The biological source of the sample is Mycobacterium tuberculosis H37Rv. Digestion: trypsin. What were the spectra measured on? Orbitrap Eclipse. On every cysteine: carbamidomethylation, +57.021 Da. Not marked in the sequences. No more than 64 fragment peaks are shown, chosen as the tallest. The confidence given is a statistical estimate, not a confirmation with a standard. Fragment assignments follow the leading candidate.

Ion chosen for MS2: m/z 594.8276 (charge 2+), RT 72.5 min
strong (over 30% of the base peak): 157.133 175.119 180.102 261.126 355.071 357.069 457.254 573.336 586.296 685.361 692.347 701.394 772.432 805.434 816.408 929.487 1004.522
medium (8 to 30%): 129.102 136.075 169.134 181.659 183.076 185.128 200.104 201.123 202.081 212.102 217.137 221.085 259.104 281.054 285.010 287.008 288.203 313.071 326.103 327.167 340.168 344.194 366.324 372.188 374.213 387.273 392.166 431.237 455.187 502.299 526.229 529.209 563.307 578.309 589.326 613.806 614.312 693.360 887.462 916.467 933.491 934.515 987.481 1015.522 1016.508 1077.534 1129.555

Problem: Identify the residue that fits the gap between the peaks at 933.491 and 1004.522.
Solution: They sit 71.031 apart, and that matches alanine (A) (residue mass 71.037).

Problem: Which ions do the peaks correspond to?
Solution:
y1 175.119
y4 431.237
y5 578.309
y6 692.347
y7 805.434
y8 933.491
y9 1004.522
b2 185.128
y8-NH3 916.467
a2 157.133

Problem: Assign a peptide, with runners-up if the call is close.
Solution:
- AIAQLNFANAR - 99%
Likely interfering peptide: SNGLIAPNQDAQADVLR, charge 3, m/z 594.64; its peaks: b2 202.081, b3 259.104, y2 288.203, b4 372.188, y3 387.273, y4 502.299, y5 573.336, y6 701.394, y7 772.432, y8 887.462, y9 1015.522, y10 1129.555